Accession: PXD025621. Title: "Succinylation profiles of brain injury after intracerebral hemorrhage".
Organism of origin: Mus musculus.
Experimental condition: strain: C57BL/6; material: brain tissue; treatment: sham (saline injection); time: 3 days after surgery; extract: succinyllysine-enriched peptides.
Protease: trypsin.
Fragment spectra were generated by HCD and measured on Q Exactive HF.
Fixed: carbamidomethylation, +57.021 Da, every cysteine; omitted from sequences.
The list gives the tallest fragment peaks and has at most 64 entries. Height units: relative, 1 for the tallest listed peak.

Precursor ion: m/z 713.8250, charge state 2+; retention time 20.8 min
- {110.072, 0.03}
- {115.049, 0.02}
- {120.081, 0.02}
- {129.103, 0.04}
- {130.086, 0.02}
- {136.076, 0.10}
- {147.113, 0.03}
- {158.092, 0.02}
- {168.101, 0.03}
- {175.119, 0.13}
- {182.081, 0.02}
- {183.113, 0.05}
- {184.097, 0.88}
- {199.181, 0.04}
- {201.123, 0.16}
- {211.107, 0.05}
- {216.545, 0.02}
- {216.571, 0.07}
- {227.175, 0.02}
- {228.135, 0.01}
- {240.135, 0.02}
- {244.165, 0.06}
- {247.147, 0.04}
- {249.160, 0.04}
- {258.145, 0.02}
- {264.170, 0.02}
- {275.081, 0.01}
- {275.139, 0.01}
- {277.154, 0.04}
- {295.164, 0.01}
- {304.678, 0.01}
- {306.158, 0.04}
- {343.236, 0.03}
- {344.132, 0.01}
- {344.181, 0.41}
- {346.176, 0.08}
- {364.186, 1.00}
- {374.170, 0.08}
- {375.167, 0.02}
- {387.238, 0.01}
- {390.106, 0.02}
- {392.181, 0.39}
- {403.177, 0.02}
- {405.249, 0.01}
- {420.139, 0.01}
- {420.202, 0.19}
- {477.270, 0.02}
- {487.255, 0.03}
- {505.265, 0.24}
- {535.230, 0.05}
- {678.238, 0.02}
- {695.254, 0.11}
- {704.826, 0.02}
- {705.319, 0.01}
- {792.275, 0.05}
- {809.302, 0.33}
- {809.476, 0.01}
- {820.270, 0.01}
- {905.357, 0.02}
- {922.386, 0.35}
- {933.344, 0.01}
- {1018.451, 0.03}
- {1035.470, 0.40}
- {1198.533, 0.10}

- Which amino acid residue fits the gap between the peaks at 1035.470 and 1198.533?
  Subtraction gives 163.063, which matches the residue mass of tyrosine (Y) (163.063).

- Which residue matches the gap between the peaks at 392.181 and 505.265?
  The step is 113.084; leucine or isoleucine (L/I) has residue mass 113.084 and matches it.

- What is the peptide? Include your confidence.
  K[Succinyl]YLLNCDNMR, 0.99

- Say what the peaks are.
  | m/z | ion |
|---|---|
| 136.08 | imm Y |
| 158.09 | y1-17 |
| 175.12 | y1 |
| 199.18 | int(LL-28) |
| 201.12 | a1 |
| 227.18 | int(LL) |
| 228.14 | int(LN) |
| 249.16 | int(YL-28) |
| 275.08 | int(NC) |
| 277.15 | int(YL) |
| 306.16 | y2 |
| 364.19 | a2 |
| 374.17 | b2-18 |
| 390.11 | int(NCD) |
| 392.18 | b2 |
| 403.18 | y3-17 |
| 420.20 | y3 |
| 477.27 | a3 |
| 487.26 | b3-18 |
| 505.27 | b3 |
| 535.23 | y4 |
| 678.24 | y5-17 |
| 695.25 | y5 |
| 704.83 | precursor-18^2 |
| 705.32 | precursor-17^2 |
| 792.28 | y6-17 |
| 809.30 | y6 |
| 905.36 | y7-17 |
| 922.39 | y7 |
| 1018.45 | y8-17 |
| 1035.47 | y8 |
| 1198.53 | y9 |

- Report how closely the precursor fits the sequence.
  Calculated m/z: 713.8263; error: -1.8 ppm.